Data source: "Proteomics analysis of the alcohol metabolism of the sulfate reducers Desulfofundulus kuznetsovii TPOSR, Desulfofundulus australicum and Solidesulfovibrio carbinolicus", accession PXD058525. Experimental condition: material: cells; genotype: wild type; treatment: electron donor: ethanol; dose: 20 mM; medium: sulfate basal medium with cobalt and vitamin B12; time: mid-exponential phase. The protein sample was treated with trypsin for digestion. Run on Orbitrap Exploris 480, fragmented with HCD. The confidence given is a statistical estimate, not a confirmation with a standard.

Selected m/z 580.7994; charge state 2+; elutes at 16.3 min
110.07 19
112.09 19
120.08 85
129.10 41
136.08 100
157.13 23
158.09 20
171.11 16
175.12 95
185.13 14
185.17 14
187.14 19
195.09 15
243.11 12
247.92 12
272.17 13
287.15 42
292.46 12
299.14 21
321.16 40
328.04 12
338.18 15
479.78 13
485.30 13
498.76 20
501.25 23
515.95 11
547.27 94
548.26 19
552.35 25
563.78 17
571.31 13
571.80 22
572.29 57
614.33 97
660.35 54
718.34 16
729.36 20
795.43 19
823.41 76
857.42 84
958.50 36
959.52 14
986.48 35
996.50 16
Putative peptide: FRQDLYYR [near certain, 99%]
Chemical formula: C54H77N15O14
Calculated mass: 1159.5774 Da
Matched intensity: 70%
Bonds covered: 6 of 7
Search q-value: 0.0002
Precursor neutral mass: 1159.584 Da
Order not shown by the fragments: F1-R2
Fragment annotation: 175.12 y1 +R | 338.18 y2 +Y | 501.25 y3 +Y | 614.33 y4 +L | 729.36 y5 +D | 857.42 y6 +Q | 547.27 b4 | 660.35 b5 +L | 823.41 b6 +Y | 986.48 b7 +Y | 158.09 y1-NH3 | 321.16 y2-NH3 | 996.50 y7-NH3 | 498.76 y7-NH3++ | 287.15 b2-NH3 | 571.80 parent-H2O++ | 572.29 parent-NH3++ | 112.09 R-NH3 immonium | 120.08 F immonium | 136.08 Y immonium